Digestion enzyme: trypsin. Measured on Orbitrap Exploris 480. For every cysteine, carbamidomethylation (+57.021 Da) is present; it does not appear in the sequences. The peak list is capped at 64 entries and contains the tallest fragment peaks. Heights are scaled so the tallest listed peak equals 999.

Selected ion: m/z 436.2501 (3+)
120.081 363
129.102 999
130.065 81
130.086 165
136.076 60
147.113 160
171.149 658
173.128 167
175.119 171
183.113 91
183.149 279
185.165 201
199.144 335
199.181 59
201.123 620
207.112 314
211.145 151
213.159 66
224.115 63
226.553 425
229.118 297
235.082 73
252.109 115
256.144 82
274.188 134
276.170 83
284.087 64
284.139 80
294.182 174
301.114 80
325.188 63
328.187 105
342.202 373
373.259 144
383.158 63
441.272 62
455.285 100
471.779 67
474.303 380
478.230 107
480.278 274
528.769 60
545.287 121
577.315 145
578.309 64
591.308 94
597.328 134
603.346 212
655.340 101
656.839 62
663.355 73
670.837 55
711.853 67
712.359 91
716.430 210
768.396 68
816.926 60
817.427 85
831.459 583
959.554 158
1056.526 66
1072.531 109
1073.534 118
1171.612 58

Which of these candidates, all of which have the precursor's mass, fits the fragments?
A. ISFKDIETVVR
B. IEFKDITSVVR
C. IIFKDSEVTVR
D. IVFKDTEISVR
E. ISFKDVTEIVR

Choice A, ISFKDIETVVR.

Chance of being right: 99%
Labelled peaks: y1 +R = 175.119, y2 +V = 274.188, y3 +V = 373.259, y4 +T = 474.303, y5 +E = 603.346, y6 +I = 716.430, y7 +D = 831.459, y8 +K = 959.554, y8++ = 480.278, y10++ +SF = 597.328, b2 +IS = 201.123, b5 +FKD = 591.308, b2-H2O = 183.113, a2 = 173.128, internal SFKD = 478.230, imm. F = 120.081